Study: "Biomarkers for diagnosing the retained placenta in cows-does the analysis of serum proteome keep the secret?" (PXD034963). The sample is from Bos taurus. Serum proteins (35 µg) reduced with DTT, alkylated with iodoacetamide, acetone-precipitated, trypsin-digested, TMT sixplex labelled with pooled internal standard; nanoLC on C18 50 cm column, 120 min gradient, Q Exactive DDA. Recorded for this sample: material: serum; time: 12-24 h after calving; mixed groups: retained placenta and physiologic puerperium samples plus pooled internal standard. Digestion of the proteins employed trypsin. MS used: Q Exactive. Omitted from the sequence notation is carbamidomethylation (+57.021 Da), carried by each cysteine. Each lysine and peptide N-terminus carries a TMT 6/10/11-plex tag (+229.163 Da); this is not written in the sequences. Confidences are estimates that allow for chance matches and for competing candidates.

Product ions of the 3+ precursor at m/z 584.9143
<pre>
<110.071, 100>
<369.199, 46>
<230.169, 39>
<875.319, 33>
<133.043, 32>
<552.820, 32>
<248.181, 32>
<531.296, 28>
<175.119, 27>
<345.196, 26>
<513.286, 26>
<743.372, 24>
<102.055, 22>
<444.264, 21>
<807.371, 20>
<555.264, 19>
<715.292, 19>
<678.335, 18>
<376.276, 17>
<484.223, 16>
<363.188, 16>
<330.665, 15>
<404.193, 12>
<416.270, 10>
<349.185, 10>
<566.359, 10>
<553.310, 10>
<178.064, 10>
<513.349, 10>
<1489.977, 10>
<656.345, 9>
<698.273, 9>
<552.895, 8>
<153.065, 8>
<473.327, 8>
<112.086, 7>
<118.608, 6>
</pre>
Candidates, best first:
1. DVSM(+15.99)EACCADGHR (very high)
Modified residues: oxidation on M4 | Calculated mass: 1751.7228 Da | Precursor error: -1.0 ppm | Cleavages seen: 11 of 12 | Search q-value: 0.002 | Source protein: Fibulin-1 (FBLN1, A0A3Q1MJB2) | Taxon: Bos taurus | Neutral mass: 1751.721 Da | Specificity: one end was not made by the enzyme | Stretches of unproven order: G11-H12
Ions assigned: y1+ (175.12); y3+ (369.20); y4+ (484.22); y5+ (555.26); y6+ (715.29); y7+ (875.32); b1+ (345.20); b2+ (444.26); b3+ (531.30); b4+ (678.34); b5+ (807.37); y6-NH3+ (698.27); b3-H2O+ (513.29); b5-CH4SO+ (743.37); a2+ (416.27); imm(E) (102.06); imm(H) (110.07); imm(R-NH3) (112.09); imm(C(cam)) (133.04); intact tag (230.17)